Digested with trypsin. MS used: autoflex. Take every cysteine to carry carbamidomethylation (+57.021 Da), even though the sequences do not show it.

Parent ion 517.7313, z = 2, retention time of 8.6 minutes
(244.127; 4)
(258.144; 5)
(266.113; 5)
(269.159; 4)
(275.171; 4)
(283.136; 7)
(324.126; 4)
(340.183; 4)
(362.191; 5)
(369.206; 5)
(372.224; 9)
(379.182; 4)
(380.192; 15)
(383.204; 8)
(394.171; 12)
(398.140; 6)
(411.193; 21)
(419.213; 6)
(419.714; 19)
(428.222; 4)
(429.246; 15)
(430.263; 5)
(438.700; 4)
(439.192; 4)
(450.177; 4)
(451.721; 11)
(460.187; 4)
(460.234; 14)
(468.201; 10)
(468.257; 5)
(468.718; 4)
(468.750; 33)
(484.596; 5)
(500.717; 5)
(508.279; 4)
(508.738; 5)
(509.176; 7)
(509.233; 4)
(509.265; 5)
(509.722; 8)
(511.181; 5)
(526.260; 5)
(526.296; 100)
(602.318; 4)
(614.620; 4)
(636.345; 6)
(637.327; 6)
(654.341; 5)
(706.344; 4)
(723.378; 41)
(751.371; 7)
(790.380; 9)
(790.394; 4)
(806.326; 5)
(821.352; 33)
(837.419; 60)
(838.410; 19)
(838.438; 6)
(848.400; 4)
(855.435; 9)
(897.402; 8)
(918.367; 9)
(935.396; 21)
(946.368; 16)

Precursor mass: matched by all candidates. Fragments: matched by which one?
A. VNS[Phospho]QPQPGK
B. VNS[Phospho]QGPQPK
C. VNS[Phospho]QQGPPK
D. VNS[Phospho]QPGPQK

D; VNS[Phospho]QPGPQK.

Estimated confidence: very high
Peak annotations: {"526.296": "y5", "837.419": "y8-H3PO4", "723.378": "y7-H3PO4", "468.750": "precursor-H3PO4^2", "821.352": "y7", "411.193": "b4-H3PO4", "935.396": "y8", "429.246": "y4", "380.192": "int(QPGP)", "468.201": "y8^2", "918.367": "y8-NH3", "790.380": "b8-H3PO4", "372.224": "y3", "509.176": "b4", "283.136": "b3-H3PO4", "419.213": "y8-H3PO4^2", "637.327": "y6-NH3", "258.144": "y2-NH3", "362.191": "y7-H3PO4^2", "275.171": "y2"}